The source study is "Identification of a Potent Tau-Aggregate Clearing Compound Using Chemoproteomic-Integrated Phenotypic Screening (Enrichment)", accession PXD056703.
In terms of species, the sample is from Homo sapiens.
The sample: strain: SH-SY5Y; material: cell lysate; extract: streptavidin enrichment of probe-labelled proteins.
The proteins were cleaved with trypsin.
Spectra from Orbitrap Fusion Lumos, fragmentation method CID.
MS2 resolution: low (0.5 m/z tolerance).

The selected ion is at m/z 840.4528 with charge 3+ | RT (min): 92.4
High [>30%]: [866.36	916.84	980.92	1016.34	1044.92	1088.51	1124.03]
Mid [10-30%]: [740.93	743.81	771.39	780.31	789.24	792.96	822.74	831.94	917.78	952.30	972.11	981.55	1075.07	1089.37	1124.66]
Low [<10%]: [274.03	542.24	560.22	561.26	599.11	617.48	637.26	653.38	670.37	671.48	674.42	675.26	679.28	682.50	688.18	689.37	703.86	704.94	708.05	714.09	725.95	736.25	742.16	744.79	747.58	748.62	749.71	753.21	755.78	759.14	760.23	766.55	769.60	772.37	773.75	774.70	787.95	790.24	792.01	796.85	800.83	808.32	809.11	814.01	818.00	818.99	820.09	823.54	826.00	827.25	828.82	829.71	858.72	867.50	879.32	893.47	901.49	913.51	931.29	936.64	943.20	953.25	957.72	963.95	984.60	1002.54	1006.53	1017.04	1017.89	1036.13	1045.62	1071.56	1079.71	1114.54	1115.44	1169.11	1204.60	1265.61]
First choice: LC(+57.02)ASGAGATPDTAIEEIK(+229.16)EK(+229.16)
ID confidence: fairly confident, 90%
Chemical formula: C102[13C]8H185N25[15N]2O37S; Matched intensity: 51%; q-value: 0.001; Observed mass: 2518.337 Da
Peak identities: 274.03 b2; 542.24 b6-H2O; 560.22 b6; 561.26 b6 iso1; 688.18 b8; 689.37 b8 iso1; 725.95 y17+++; 760.23 y9++; 771.39 b9-H2O; 772.37 b9-H2O iso1; 789.24 b9; 790.24 b9 iso1; 866.36 y11++; 916.84 y12++; 952.30 y13++; 980.92 y14++; 1016.34 y15++; 1044.92 y16++; 1088.51 y17++; 1124.03 y18++